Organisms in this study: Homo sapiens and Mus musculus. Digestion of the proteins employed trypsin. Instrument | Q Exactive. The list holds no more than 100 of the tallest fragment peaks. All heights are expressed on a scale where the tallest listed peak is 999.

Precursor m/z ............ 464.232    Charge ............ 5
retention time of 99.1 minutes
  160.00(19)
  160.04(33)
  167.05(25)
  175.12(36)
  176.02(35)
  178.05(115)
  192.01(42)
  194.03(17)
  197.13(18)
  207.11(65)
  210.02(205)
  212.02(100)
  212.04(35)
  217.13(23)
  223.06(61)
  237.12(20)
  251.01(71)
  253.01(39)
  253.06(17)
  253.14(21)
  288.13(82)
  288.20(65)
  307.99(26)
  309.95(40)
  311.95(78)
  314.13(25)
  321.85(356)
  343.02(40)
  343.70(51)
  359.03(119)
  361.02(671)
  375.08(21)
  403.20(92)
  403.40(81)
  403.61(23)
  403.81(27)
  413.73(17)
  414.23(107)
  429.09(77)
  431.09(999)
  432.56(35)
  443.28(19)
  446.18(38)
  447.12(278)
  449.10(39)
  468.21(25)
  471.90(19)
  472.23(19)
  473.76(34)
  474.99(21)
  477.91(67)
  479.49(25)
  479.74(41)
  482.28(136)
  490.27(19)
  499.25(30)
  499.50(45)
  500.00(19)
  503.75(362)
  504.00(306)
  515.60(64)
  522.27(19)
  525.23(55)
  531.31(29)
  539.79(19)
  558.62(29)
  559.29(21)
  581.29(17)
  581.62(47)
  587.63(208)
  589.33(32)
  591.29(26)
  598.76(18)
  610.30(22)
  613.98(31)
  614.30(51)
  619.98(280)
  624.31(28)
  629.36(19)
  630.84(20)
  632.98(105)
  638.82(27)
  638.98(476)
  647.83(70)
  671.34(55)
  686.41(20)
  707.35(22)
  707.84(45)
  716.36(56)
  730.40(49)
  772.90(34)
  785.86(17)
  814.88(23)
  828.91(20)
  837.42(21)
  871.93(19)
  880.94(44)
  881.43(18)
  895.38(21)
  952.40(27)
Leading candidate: ASFPGPSELHSEDSRFRELR
P(correct): 0.99
Not ruled out: none
Modifications: none; Chemical formula: C100H153N31O33; Monoisotopic mass: 2316.1247 Da; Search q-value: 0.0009; From protein: Growth/differentiation factor 15 (GDF15, Q99988); Location: 38-57; Organism: Homo sapiens; Precursor neutral mass: 2316.124 Da; Order not fixed by the main ion series: A1-F3, S11-E12, S14-E18
Fragment annotation: 175.12 [y1 +R] | 288.20 [y2 +L] | 482.28 [y7(2+)] | 321.85 [y7(3+)] | 539.79 [y8(2+) +D] | 647.83 [y10(2+) +SE] | 716.36 [y11(2+) +H] | 477.91 [y11(3+)] | 772.90 [y12(2+) +L] | 515.60 [y12(3+)] | 837.42 [y13(2+) +E] | 558.62 [y13(3+)] | 880.94 [y14(2+) +S] | 587.63 [y14(3+)] | 619.98 [y15(3+) +P] | 638.98 [y16(3+) +G] | 671.34 [y17(3+) +P] | 403.20 [b4] | 473.76 [y7-17(2+)] | 638.82 [y10-18(2+)] | 707.35 [y11-18(2+)] | 707.84 [y11-17(2+)] | 828.91 [y13-17(2+)] | 871.93 [y14-18(2+)] | 288.13 [b3-18] | 314.13 [int. PSE] | 468.21 [int. PGPSE] | 581.29 [int. PGPSEL]